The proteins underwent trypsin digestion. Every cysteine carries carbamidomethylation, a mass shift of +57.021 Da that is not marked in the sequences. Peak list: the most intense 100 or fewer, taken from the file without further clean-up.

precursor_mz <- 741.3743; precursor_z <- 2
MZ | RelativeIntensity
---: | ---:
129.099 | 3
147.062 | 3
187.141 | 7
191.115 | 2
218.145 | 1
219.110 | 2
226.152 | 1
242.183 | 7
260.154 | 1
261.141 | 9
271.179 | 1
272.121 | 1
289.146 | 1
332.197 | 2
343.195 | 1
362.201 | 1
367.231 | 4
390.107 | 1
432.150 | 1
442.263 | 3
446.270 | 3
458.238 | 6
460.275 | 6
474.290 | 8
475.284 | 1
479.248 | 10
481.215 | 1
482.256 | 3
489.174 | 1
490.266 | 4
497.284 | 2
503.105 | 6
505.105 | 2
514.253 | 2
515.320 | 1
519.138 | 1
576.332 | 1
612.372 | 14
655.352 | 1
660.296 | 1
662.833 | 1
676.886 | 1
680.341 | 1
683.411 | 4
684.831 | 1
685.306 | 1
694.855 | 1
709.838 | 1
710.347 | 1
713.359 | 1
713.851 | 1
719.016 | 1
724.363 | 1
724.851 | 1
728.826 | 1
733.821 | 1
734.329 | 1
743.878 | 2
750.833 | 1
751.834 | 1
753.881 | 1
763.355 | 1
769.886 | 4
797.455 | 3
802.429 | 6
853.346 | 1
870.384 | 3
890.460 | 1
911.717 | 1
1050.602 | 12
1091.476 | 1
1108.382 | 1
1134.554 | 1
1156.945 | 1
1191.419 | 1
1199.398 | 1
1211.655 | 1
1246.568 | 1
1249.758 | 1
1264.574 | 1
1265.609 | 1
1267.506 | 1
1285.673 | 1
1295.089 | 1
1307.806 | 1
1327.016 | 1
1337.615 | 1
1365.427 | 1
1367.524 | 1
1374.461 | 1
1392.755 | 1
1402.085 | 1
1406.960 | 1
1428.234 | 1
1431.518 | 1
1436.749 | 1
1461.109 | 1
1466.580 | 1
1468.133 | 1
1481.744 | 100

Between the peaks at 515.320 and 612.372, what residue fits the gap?
The gap amounts to 97.052; the matching residue is proline (P) at residue mass 97.053.

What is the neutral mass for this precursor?
The m/z less the proton mass (1.00728), all multiplied by 2, is 1480.734 Da.

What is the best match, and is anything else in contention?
{"GDVCGPVNAPPTVAK": "confident"}

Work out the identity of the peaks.
y5: 515.32
y6: 612.37
y7: 683.41
y8: 797.46
y10++: 497.28
y11: 1050.60
y13++: 655.35
b3: 272.12
b4: 432.15
b5: 489.17
b7: 685.31
b9: 870.38
b9-NH3: 853.35
precursor: 1481.74

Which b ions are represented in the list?
b3, b4, b5, b7 and b9.

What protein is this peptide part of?
Elongation factor 1-alpha (tuf, A0A1N5VKZ6), residues 304 to 318.